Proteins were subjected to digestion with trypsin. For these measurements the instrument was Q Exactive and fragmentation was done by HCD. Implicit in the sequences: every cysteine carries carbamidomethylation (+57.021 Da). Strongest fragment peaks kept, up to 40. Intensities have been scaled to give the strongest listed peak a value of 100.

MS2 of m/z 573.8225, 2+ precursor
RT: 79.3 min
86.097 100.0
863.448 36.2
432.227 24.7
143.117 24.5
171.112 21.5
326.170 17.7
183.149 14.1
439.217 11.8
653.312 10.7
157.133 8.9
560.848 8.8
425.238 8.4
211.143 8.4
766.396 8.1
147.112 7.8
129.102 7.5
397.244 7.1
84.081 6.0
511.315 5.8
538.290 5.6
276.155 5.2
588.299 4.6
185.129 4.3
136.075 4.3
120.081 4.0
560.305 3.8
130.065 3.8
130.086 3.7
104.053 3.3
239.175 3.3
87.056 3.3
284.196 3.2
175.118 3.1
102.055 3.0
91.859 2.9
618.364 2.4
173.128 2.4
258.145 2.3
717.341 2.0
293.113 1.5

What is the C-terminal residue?
That is lysine (K).

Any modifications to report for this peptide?
None.

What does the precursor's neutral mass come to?
1145.630 Da [(m/z − 1.00728) × 2].

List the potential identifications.
GIIPLDVYEK (firm, 99%)

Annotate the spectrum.
y1 = 147.112, y2 = 276.155, y3 = 439.217, y4 = 538.290, y5 = 653.312, y6 = 766.396, y7 = 863.448, y7++ = 432.227, b2 = 171.112, b3 = 284.196, y1-H2O = 129.102, y1-NH3 = 130.086, y2-H2O = 258.145, a2 = 143.117, int. IP-CO = 183.149, int. IP = 211.143, int. YE = 293.113, int. PLD = 326.170, int. PLDV = 425.238, int. PLDVY = 588.299, int. PLDVYE = 717.341, Imm-K-NH3 = 84.081, Imm-L/I = 86.097, Imm-E = 102.055, Imm-Y = 136.075